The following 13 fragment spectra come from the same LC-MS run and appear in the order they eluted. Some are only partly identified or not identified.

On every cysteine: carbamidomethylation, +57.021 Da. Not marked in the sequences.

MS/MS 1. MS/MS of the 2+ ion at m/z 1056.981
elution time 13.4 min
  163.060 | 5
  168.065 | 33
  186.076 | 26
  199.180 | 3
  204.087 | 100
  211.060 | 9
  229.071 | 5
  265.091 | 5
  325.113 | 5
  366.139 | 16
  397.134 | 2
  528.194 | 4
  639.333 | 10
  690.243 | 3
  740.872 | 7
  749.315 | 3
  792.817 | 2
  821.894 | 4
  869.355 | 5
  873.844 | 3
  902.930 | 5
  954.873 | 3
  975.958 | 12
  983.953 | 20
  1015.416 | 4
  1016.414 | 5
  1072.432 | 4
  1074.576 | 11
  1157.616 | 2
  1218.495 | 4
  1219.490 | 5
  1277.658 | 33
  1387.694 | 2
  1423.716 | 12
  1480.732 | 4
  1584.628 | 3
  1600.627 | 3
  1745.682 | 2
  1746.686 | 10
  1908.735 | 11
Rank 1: unknown

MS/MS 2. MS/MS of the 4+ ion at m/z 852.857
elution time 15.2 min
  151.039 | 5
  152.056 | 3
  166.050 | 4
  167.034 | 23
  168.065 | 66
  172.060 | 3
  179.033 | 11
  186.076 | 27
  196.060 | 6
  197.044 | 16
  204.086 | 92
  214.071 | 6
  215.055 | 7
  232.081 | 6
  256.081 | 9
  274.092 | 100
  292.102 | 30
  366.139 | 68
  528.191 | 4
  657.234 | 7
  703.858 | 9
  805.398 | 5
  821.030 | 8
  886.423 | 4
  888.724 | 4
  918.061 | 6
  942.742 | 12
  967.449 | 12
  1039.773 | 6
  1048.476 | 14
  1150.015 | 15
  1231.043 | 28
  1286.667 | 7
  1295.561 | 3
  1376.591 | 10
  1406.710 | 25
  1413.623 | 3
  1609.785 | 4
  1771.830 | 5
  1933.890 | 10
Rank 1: none found

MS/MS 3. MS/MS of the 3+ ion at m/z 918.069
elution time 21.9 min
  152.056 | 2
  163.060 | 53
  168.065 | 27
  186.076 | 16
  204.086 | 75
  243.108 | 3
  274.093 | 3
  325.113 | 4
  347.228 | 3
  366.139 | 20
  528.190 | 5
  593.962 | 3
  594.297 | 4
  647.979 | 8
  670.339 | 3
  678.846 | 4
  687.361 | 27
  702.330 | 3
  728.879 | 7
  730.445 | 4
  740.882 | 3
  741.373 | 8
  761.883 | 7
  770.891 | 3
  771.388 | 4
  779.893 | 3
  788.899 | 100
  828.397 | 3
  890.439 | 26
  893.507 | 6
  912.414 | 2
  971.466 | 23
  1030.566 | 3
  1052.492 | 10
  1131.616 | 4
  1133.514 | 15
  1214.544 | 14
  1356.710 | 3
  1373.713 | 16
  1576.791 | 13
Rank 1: N[Glycan:HexNAc2Hex6]QTHYALQASLK
Match probability: 90%
Theoretical neutral mass: 2751.1856 Da
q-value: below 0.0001
Fragment ions:
  152.056 | 2 [unknown]
  163.060 | 53 [unknown]
  168.065 | 27 [ox HexNAc-2H2O]
  186.076 | 16 [ox HexNAc-H2O]
  204.086 | 75 [ox HexNAc]
  243.108 | 3 [b2]
  274.093 | 3 [unknown]
  325.113 | 4 [unknown]
  347.228 | 3 [y3]
  366.139 | 20 [ox HexHexNAc]
  528.190 | 5 [ox Hex2HexNAc]
  593.962 | 3 [Y2+++]
  594.297 | 4 [Y2+++ iso1]
  647.979 | 8 [Y3+++]
  670.339 | 3 [unknown]
  678.846 | 4 [unknown]
  687.361 | 27 [Y0++]
  702.330 | 3 [unknown]
  728.879 | 7 [unknown]
  730.445 | 4 [y7]
  740.882 | 3 [unknown]
  741.373 | 8 [unknown]
  761.883 | 7 [unknown]
  770.891 | 3 [unknown]
  771.388 | 4 [unknown]
  779.893 | 3 [unknown]
  788.899 | 100 [Y1++]
  828.397 | 3 [b7]
  890.439 | 26 [Y2++]
  893.507 | 6 [y8]
  912.414 | 2 [unknown]
  971.466 | 23 [Y3++]
  1030.566 | 3 [y9]
  1052.492 | 10 [Y4++]
  1131.616 | 4 [y10]
  1133.514 | 15 [Y5++]
  1214.544 | 14 [unknown]
  1356.710 | 3 [unknown]
  1373.713 | 16 [Y0]
  1576.791 | 13 [Y1]

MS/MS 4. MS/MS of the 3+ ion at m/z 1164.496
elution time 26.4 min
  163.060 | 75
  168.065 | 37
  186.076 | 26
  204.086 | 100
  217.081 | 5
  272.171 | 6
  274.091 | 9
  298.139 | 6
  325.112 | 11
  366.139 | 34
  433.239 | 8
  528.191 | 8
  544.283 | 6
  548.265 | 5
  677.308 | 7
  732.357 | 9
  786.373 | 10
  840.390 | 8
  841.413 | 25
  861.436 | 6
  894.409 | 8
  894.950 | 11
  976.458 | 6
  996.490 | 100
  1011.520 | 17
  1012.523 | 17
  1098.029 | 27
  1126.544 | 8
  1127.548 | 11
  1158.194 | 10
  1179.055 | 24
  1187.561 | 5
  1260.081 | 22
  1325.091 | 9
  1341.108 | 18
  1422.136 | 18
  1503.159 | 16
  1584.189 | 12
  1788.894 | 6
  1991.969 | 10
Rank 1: KQLNDTLDAIEDGTQK carrying about 1703 Da of N-glycan of unsettled composition
Match probability: 90%
Fragment ions:
  163.060 | 75 [unknown]
  168.065 | 37 [ox HexNAc-2H2O]
  186.076 | 26 [ox HexNAc-H2O]
  204.086 | 100 [ox HexNAc]
  217.081 | 5 [internal DT]
  272.171 | 6 [unknown]
  274.091 | 9 [unknown]
  298.139 | 6 [unknown]
  325.112 | 11 [unknown]
  366.139 | 34 [ox HexHexNAc]
  433.239 | 8 [y4]
  528.191 | 8 [ox Hex2HexNAc]
  544.283 | 6 [unknown]
  548.265 | 5 [y5]
  677.308 | 7 [y6]
  732.357 | 9 [Y2+++]
  786.373 | 10 [Y3+++]
  840.390 | 8 [Y4+++]
  841.413 | 25 [unknown]
  861.436 | 6 [y8]
  894.409 | 8 [Y5+++]
  894.950 | 11 [Y0++]
  976.458 | 6 [y9]
  996.490 | 100 [Y1++]
  1011.520 | 17 [unknown]
  1012.523 | 17 [unknown]
  1098.029 | 27 [Y2++]
  1126.544 | 8 [unknown]
  1127.548 | 11 [unknown]
  1158.194 | 10 [unknown]
  1179.055 | 24 [Y3++]
  1187.561 | 5 [unknown]
  1260.081 | 22 [Y4++]
  1325.091 | 9 [unknown]
  1341.108 | 18 [Y5++]
  1422.136 | 18 [unknown]
  1503.159 | 16 [unknown]
  1584.189 | 12 [unknown]
  1788.894 | 6 [Y0]
  1991.969 | 10 [Y1]

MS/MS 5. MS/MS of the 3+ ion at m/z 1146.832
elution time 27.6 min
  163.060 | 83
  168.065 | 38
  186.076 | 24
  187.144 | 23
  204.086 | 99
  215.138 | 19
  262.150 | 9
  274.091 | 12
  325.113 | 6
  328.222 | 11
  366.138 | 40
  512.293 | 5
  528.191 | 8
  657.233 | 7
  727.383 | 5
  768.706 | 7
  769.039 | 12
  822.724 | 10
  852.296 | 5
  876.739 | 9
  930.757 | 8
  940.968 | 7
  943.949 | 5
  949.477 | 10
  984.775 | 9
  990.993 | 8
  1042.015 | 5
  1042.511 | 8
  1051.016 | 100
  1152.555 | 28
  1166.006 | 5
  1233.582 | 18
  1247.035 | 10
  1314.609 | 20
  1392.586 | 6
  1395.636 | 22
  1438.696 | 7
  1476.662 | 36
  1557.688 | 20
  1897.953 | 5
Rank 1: TILVDNNTWNNTHISR plus an N-glycan near 1541 Da; its composition is open
Match probability: 90%
Fragment ions:
  163.060 | 83 [unknown]
  168.065 | 38 [ox HexNAc-2H2O]
  186.076 | 24 [ox HexNAc-H2O]
  187.144 | 23 [a2]
  204.086 | 99 [ox HexNAc]
  215.138 | 19 [b2]
  262.150 | 9 [y2]
  274.091 | 12 [unknown]
  325.113 | 6 [unknown]
  328.222 | 11 [b3]
  366.138 | 40 [ox HexHexNAc]
  512.293 | 5 [y4]
  528.191 | 8 [ox Hex2HexNAc]
  657.233 | 7 [unknown]
  727.383 | 5 [y6]
  768.706 | 7 [Y2+++]
  769.039 | 12 [Y2+++ iso1]
  822.724 | 10 [Y3+++]
  852.296 | 5 [unknown]
  876.739 | 9 [Y4+++]
  930.757 | 8 [Y5+++]
  940.968 | 7 [unknown]
  943.949 | 5 [unknown]
  949.477 | 10 [Y0++]
  984.775 | 9 [unknown]
  990.993 | 8 [unknown]
  1042.015 | 5 [unknown]
  1042.511 | 8 [unknown]
  1051.016 | 100 [Y1++]
  1152.555 | 28 [Y2++]
  1166.006 | 5 [unknown]
  1233.582 | 18 [Y3++]
  1247.035 | 10 [unknown]
  1314.609 | 20 [Y4++]
  1392.586 | 6 [unknown]
  1395.636 | 22 [Y5++]
  1438.696 | 7 [unknown]
  1476.662 | 36 [unknown]
  1557.688 | 20 [unknown]
  1897.953 | 5 [Y0]

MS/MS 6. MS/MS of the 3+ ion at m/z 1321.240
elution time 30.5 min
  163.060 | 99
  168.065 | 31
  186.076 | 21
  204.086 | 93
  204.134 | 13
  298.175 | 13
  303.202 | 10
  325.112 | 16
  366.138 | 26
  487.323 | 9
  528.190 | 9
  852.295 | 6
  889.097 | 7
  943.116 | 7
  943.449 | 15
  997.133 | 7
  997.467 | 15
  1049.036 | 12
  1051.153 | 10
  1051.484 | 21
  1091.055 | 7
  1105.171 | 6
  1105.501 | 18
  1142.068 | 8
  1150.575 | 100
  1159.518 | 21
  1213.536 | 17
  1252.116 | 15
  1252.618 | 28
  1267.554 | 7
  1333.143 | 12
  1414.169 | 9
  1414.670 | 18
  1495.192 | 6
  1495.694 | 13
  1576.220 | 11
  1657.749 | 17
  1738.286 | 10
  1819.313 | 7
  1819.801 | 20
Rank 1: TTLVDNNTWNNSHIALVGK with an N-glycan of composition HexNAc2Hex9 (+1864.634 Da); the site is not settled
Match probability: 90%
Fragment ions:
  163.060 | 99 [unknown]
  168.065 | 31 [ox HexNAc-2H2O]
  186.076 | 21 [ox HexNAc-H2O]
  204.086 | 93 [ox HexNAc]
  204.134 | 13 [y2]
  298.175 | 13 [b3-H2O]
  303.202 | 10 [y3]
  325.112 | 16 [unknown]
  366.138 | 26 [ox HexHexNAc]
  487.323 | 9 [y5]
  528.190 | 9 [ox Hex2HexNAc]
  852.295 | 6 [unknown]
  889.097 | 7 [Y3+++]
  943.116 | 7 [Y4+++]
  943.449 | 15 [Y4+++ iso1]
  997.133 | 7 [Y5+++]
  997.467 | 15 [Y5+++ iso1]
  1049.036 | 12 [Y0++]
  1051.153 | 10 [unknown]
  1051.484 | 21 [unknown]
  1091.055 | 7 [unknown]
  1105.171 | 6 [unknown]
  1105.501 | 18 [unknown]
  1142.068 | 8 [unknown]
  1150.575 | 100 [Y1++]
  1159.518 | 21 [b10]
  1213.536 | 17 [unknown]
  1252.116 | 15 [Y2++]
  1252.618 | 28 [Y2++ iso1]
  1267.554 | 7 [unknown]
  1333.143 | 12 [Y3++]
  1414.169 | 9 [Y4++]
  1414.670 | 18 [Y4++ iso1]
  1495.192 | 6 [Y5++]
  1495.694 | 13 [Y5++ iso1]
  1576.220 | 11 [unknown]
  1657.749 | 17 [unknown]
  1738.286 | 10 [unknown]
  1819.313 | 7 [unknown]
  1819.801 | 20 [unknown]

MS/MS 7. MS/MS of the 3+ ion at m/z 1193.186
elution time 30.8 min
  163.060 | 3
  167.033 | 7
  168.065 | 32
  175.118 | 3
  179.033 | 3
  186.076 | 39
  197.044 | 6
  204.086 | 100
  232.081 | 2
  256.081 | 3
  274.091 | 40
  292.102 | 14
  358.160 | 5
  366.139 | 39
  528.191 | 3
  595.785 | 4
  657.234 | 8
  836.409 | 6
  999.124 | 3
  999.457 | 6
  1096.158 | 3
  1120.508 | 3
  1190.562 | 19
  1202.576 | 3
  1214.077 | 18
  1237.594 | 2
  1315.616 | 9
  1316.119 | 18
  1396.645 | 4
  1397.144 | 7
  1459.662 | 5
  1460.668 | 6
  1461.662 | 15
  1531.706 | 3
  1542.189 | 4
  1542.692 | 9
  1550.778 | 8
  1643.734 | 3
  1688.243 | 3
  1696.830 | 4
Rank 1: no confident match

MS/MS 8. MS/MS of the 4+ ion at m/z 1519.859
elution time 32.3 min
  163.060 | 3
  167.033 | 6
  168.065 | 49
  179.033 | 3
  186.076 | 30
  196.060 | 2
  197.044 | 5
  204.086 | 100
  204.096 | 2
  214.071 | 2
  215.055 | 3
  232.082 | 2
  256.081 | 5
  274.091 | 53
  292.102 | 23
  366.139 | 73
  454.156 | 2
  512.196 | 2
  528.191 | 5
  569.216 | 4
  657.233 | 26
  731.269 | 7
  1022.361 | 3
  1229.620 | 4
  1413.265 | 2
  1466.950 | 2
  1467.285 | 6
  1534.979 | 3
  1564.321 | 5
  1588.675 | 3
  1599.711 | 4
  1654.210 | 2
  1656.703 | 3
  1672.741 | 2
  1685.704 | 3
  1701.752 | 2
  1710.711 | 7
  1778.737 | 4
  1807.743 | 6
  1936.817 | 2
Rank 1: unknown

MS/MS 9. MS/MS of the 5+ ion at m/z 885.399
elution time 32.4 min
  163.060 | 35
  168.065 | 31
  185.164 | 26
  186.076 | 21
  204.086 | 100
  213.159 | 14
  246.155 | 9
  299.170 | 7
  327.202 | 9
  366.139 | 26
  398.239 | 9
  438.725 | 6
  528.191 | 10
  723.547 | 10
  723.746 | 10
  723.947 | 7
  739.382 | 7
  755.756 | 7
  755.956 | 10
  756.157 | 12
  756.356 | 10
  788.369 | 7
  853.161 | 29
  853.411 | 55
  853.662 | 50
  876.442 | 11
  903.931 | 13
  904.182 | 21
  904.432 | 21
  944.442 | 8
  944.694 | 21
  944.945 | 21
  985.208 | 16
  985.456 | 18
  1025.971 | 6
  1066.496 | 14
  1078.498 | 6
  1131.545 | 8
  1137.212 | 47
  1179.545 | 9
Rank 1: VLNAIEDNGLKN[Glycan:HexNAc2Hex5]STFTYFTSDHGGHLEAR
Match probability: 90%
Theoretical neutral mass: 4421.9657 Da
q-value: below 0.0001
Fragment ions:
  163.060 | 35 [unknown]
  168.065 | 31 [ox HexNAc-2H2O]
  185.164 | 26 [a2]
  186.076 | 21 [ox HexNAc-H2O]
  204.086 | 100 [ox HexNAc]
  213.159 | 14 [b2]
  246.155 | 9 [y2]
  299.170 | 7 [internal LNA]
  327.202 | 9 [b3]
  366.139 | 26 [ox HexHexNAc]
  398.239 | 9 [b4]
  438.725 | 6 [y8++]
  528.191 | 10 [ox Hex2HexNAc]
  723.547 | 10 [unknown]
  723.746 | 10 [unknown]
  723.947 | 7 [unknown]
  739.382 | 7 [y7]
  755.756 | 7 [Y3^5]
  755.956 | 10 [Y3^5 iso1]
  756.157 | 12 [Y3^5 iso2]
  756.356 | 10 [Y3^5 iso3]
  788.369 | 7 [unknown]
  853.161 | 29 [Y1++++]
  853.411 | 55 [Y1++++ iso1]
  853.662 | 50 [Y1++++ iso2]
  876.442 | 11 [y8]
  903.931 | 13 [Y2++++]
  904.182 | 21 [Y2++++ iso1]
  904.432 | 21 [Y2++++ iso2]
  944.442 | 8 [Y3++++]
  944.694 | 21 [Y3++++ iso1]
  944.945 | 21 [Y3++++ iso2]
  985.208 | 16 [unknown]
  985.456 | 18 [unknown]
  1025.971 | 6 [unknown]
  1066.496 | 14 [unknown]
  1078.498 | 6 [y10]
  1131.545 | 8 [unknown]
  1137.212 | 47 [Y1+++]
  1179.545 | 9 [y11]

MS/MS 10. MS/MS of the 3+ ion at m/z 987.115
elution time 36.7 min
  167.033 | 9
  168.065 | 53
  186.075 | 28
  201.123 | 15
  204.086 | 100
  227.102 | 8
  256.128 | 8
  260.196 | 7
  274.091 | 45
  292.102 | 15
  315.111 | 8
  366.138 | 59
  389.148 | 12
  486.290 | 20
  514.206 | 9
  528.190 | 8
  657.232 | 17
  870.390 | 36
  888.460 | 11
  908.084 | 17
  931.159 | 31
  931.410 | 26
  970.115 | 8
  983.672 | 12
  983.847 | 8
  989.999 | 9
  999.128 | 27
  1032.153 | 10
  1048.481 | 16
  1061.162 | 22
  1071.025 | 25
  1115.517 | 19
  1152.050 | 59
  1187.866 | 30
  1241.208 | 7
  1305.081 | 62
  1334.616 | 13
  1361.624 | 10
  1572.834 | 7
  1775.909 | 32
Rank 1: no confident match

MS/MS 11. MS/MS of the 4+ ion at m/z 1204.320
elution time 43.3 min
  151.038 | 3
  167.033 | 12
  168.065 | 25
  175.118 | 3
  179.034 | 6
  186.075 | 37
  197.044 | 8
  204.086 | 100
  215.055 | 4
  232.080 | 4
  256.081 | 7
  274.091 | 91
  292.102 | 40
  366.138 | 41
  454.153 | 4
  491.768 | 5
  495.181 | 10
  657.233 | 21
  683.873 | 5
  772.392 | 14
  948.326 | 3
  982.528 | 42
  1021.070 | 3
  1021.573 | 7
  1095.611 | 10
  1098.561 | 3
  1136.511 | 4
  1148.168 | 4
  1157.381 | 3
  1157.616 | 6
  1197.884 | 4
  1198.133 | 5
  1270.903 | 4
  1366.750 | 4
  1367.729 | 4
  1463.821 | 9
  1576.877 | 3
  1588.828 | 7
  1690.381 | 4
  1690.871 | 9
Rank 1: unidentified

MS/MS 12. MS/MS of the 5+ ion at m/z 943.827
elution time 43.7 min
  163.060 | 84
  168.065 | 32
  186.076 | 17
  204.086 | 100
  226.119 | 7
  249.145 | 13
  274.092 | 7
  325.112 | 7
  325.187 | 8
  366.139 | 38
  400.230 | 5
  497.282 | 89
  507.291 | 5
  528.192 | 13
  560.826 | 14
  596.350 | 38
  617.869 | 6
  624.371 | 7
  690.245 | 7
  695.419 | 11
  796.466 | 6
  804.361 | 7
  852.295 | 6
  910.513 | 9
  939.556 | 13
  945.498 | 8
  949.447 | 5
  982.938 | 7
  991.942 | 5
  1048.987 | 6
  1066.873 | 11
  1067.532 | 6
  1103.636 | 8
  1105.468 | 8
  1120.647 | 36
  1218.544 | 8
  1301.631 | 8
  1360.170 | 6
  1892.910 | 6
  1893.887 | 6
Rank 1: none found

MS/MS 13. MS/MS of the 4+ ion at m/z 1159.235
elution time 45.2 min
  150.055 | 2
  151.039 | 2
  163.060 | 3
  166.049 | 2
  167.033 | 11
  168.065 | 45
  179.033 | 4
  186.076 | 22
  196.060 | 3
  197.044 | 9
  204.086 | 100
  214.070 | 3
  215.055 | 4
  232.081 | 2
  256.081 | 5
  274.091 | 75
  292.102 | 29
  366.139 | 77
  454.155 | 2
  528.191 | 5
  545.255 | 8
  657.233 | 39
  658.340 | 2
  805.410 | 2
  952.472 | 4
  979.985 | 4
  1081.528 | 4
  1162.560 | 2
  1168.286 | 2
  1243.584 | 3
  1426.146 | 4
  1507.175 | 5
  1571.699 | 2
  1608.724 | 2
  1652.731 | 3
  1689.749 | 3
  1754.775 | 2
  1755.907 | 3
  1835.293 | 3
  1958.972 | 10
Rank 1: YLGNATAIFFLPDEGK carrying about 2878 Da of N-glycan of unsettled composition
Match probability: 90%
Fragment ions:
  150.055 | 2 [unknown]
  151.039 | 2 [unknown]
  163.060 | 3 [unknown]
  166.049 | 2 [unknown]
  167.033 | 11 [unknown]
  168.065 | 45 [ox HexNAc-2H2O]
  179.033 | 4 [unknown]
  186.076 | 22 [ox HexNAc-H2O]
  196.060 | 3 [unknown]
  197.044 | 9 [unknown]
  204.086 | 100 [ox HexNAc]
  214.070 | 3 [unknown]
  215.055 | 4 [unknown]
  232.081 | 2 [unknown]
  256.081 | 5 [unknown]
  274.091 | 75 [ox NeuAc-H2O]
  292.102 | 29 [ox NeuAc]
  366.139 | 77 [ox HexHexNAc]
  454.155 | 2 [unknown]
  528.191 | 5 [ox Hex2HexNAc]
  545.255 | 8 [y5]
  657.233 | 39 [ox HexHexNAcNeuAc]
  658.340 | 2 [y6]
  805.410 | 2 [y7]
  952.472 | 4 [y8]
  979.985 | 4 [Y1++]
  1081.528 | 4 [b10-NH3]
  1162.560 | 2 [Y3++]
  1168.286 | 2 [unknown]
  1243.584 | 3 [Y4++]
  1426.146 | 4 [unknown]
  1507.175 | 5 [unknown]
  1571.699 | 2 [unknown]
  1608.724 | 2 [unknown]
  1652.731 | 3 [unknown]
  1689.749 | 3 [unknown]
  1754.775 | 2 [unknown]
  1755.907 | 3 [Y0]
  1835.293 | 3 [unknown]
  1958.972 | 10 [Y1]

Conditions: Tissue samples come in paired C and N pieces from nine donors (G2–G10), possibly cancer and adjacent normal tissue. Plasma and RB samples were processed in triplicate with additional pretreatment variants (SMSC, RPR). The protease used was trypsin. Fragmentation | HCD.